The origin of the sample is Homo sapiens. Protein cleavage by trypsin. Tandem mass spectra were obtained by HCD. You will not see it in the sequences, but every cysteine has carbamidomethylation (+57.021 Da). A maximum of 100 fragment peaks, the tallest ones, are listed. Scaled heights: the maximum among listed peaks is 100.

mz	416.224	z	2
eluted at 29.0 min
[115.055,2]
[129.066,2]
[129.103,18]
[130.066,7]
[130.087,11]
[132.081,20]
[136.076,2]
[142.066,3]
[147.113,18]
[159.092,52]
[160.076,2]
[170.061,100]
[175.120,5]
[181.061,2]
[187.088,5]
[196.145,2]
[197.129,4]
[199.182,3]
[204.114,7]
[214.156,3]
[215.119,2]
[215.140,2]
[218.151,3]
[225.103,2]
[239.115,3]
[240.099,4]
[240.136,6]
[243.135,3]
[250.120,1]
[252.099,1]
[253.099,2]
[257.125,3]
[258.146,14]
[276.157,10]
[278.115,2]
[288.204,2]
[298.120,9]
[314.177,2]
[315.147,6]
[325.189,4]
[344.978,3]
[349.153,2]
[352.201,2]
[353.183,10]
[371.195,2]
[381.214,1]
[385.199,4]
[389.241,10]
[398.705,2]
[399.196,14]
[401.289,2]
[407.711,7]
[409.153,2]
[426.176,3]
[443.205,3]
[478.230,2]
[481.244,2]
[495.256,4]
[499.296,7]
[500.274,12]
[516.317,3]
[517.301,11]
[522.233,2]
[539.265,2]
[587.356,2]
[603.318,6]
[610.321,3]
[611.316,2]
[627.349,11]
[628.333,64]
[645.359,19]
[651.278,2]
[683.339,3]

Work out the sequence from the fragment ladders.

The precursor, m/z 416.224 with charge state 2+, has neutral mass 830.433 Da.

Series: y; read from: C-terminus; start: water plus a proton (19.018):
y1 147.113: +128.095 = K
y2 276.157: +129.044 = E
y3 389.241: +113.084 = L/I
y4 517.301: +128.060 = Q
y5 645.359: +128.058 = Q
From the final y ion to the whole peptide (MH+): 186.08 = W

Start at 1.007 (a proton) and follow the b series from the N-terminus:
b2 315.147: +314.140 = perhaps Q + W (order unknown)
b3 443.205: +128.058 = Q
Spacing between the final b ion and MH+ minus water: 370.23 = a gap that this step does not resolve

Record: peptide WQQIEK, matched; mass 830.429 Da, calculated. Caveat: nothing in these steps tells L from I.

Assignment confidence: 99%
Peak annotations:
y1-18: 129.103
y1-17: 130.087
y1: 147.113
W immonium: 159.092
internal IE-28: 215.140
internal IE: 243.135
internal QQ: 257.125
y2-18: 258.146
y2: 276.157
b2-17: 298.120
y5-18(2+): 314.177
b2: 315.147
internal QIE-18: 353.183
internal QIE: 371.195
y3: 389.241
p-17(2+): 407.711
b3-17: 426.176
b3: 443.205
y4-17: 500.274
y4: 517.301
b4-17: 539.265
y5-18: 627.349
y5-17: 628.333
y5: 645.359